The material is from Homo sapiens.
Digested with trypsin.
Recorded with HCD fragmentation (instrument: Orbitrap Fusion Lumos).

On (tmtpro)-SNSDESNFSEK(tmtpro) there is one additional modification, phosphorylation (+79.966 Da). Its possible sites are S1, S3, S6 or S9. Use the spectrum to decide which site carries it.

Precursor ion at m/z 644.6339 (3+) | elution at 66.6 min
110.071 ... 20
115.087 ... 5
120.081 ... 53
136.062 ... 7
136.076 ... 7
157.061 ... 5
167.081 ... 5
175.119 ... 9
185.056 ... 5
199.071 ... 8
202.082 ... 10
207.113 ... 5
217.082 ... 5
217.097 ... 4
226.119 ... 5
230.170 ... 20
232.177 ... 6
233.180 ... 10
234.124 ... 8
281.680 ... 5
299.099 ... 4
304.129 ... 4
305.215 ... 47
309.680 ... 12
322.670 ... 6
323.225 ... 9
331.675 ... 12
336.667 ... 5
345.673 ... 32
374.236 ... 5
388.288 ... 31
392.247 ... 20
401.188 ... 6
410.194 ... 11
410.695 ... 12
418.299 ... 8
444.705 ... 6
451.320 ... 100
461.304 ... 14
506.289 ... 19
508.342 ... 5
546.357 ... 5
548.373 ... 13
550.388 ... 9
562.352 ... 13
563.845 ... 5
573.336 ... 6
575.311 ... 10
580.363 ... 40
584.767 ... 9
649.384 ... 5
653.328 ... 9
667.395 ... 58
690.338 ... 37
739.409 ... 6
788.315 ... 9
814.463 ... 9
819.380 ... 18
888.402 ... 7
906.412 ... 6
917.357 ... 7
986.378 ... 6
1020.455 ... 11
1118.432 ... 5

The modification is assigned to S3: (tmtpro)-SNS(ph)DESNFSEK(tmtpro). With the modification on S3 there is a fit to b_1 at 392.247 and b_2 at 506.289; with it on S1 there is not. It is S3, and not S6, that fits b_4 at 788.315 and b_5 at 917.357. y_3 at 667.395, b_4 at 788.315 and y_4 at 814.463: consistent with S3, not with S9.

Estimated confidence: near certain
Interpreted peaks:
451.320 y_1
580.363 y_2
667.395 y_3
814.463 y_4
392.247 b_1
506.289 b_2
788.315 b_4
917.357 b_5
1118.432 b_7
562.352 y_2-18
281.680 y_2-18^2+
649.384 y_3-18
575.311 b_3-98
690.338 b_4-98
819.380 b_5-98
906.412 b_6-98
986.378 b_6-18
1020.455 b_7-98
199.071 internal-ES-18
202.082 internal-SN
217.082 internal-ES
120.081 imm F
305.215 whole tag